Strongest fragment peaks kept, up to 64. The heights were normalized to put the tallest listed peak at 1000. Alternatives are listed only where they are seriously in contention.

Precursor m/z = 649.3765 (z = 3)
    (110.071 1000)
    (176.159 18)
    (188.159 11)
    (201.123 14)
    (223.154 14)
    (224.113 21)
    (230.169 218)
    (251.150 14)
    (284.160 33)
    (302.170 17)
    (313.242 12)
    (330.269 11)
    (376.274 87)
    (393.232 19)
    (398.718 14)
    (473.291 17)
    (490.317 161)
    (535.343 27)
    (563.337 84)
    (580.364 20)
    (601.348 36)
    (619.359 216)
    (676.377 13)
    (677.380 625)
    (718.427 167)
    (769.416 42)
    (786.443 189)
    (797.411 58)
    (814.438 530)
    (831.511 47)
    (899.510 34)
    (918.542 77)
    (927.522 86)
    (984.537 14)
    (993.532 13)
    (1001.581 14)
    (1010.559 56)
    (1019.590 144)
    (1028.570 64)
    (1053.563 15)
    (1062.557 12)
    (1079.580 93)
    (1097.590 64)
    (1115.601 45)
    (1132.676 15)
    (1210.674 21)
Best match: [TMT6plex]-YGINHITSLVENK[TMT6plex] [0.99]
Modifications: a TMT 6/10/11-plex tag on the N-terminus and a TMT 6/10/11-plex tag on K13
Error: +2.0 ppm
Matched intensity: 93%
Protein's organism: Nematostella vectensis
Measured neutral mass: 1945.108 Da
Peaks accounted for:
110.071  imm. H
677.380  b4
814.438  b5
230.169  whole tag
619.359  y3
786.443  a5
718.427  y4
490.317  y2
1019.590  y7
376.274  y1
927.522  b6
563.337  b3
918.542  y6
1028.570  b7
1097.590  b8-H2O
797.411  b5-NH3
1010.559  b7-H2O
831.511  y5
1115.601  b8
601.348  y3-H2O
284.160  internal-ITS-H2O
535.343  a3
1210.674  b9-H2O
393.232  b1
473.291  y2-NH3
302.170  internal-ITS
1132.676  y8
223.154  internal-HI-CO
201.123  internal-SL
251.150  internal-HI
398.718  b5-H2O²⁺
1001.581  y7-H2O

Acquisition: The biological source of the sample is Nematostella vectensis. The sample: material: decellularized mesoglea (extracellular matrix). Proteins were proteolysed with trypsin. The instrument used was Q Exactive.